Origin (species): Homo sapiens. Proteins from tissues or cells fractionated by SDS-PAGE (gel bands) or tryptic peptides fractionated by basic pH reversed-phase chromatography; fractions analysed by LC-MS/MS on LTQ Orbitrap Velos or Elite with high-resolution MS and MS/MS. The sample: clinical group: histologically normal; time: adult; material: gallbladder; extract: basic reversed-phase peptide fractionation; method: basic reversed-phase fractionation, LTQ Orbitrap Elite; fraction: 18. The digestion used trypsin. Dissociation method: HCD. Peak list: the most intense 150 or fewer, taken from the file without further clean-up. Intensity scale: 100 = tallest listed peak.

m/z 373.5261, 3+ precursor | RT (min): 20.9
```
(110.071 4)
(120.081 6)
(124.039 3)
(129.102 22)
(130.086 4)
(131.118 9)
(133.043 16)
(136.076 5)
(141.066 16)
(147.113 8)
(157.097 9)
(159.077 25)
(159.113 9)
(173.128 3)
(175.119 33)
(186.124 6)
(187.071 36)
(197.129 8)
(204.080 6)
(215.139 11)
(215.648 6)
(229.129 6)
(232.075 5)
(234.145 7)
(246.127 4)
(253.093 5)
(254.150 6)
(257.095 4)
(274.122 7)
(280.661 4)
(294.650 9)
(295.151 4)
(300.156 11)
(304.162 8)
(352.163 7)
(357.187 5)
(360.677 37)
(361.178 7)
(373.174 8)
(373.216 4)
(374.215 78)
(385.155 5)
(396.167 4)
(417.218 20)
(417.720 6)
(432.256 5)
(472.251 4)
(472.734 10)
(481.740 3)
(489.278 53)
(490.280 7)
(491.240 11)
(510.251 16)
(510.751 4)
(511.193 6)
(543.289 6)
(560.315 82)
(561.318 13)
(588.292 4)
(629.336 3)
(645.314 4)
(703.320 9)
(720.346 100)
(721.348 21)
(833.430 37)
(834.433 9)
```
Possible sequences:
#1 VGELC[Carbamidomethyl]AGKER [very strong]
Modified residues: carbamidomethylation on C5; Monoisotopic mass: 1117.5550 Da; Precursor error: +1.3 ppm; Matched intensity: 71%; Source protein: Vinculin (VCL, P18206); Organism: Homo sapiens
Assignments:
720.346 y6+
560.315 y5+
489.278 y4+
360.677 y6++
833.430 y7+
187.071 internal GE
175.119 y1+
159.077 internal GE-CO
129.102 a2+
721.348 y6+ 13C
417.218 y7++
133.043 immonium C(cam)
510.251 y9++
561.318 y5+ 13C
300.156 internal GEL
472.734 b9++
157.097 b2+
703.320 y6-NH3+
834.433 y7+ 13C
304.162 y2+
352.163 y6-NH3++
274.122 internal LC[Carbamidomethyl]
490.280 y4+ 13C
361.178 y6++ 13C
186.124 internal GK
204.080 internal C[Carbamidomethyl]A-CO
543.289 y5-NH3+
417.720 y7++ 13C
432.256 y3+
232.075 internal C[Carbamidomethyl]A
510.751 y9++ 13C
280.661 y5++
246.127 internal LC[Carbamidomethyl]-CO
472.251 y4-NH3+
481.740 y8++